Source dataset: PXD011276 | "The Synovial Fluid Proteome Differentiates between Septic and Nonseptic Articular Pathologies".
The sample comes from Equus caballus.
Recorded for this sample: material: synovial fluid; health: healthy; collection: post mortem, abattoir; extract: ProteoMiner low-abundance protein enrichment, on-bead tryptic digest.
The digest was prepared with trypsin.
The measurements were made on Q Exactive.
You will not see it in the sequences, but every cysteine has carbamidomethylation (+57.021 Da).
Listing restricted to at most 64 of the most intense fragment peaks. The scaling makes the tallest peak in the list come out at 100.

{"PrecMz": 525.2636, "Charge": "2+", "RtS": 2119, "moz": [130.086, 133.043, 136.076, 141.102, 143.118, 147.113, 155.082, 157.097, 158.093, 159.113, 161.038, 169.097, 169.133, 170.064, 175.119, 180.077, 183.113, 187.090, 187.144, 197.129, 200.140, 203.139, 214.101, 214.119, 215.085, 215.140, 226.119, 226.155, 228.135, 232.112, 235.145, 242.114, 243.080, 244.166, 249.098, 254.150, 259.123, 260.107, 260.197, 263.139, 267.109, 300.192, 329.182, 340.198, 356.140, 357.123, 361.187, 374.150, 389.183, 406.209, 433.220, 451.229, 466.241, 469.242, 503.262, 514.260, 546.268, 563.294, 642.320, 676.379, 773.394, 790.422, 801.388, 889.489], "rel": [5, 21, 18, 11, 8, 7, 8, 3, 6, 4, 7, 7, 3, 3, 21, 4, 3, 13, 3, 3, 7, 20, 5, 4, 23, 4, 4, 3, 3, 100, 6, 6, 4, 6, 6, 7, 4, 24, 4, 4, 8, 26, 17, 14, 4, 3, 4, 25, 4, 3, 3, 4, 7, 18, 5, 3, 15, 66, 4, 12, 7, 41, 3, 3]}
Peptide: CVNLPGSFR, 0.99
Modified residues: only the fixed ones; Intensity explained: 55%; Bonds covered: 6 of 8; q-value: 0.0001; Precursor neutral mass: 1048.513 Da
Marked peaks: a1 at 133.043; PG internal at 155.082; y1-NH3 at 158.093; y1 at 175.119; NL-CO internal at 200.140; VN internal at 214.119; NL internal at 228.135; a2 at 232.112; PGS internal at 242.114; b2 at 260.107; b3-H2O at 356.140; b3-NH3 at 357.123; b3 at 374.150; PGSF internal at 389.183; y4 at 466.241; y5-NH3 at 546.268; y5 at 563.294; y6 at 676.379; y7-NH3 at 773.394; y7 at 790.422; y8 at 889.489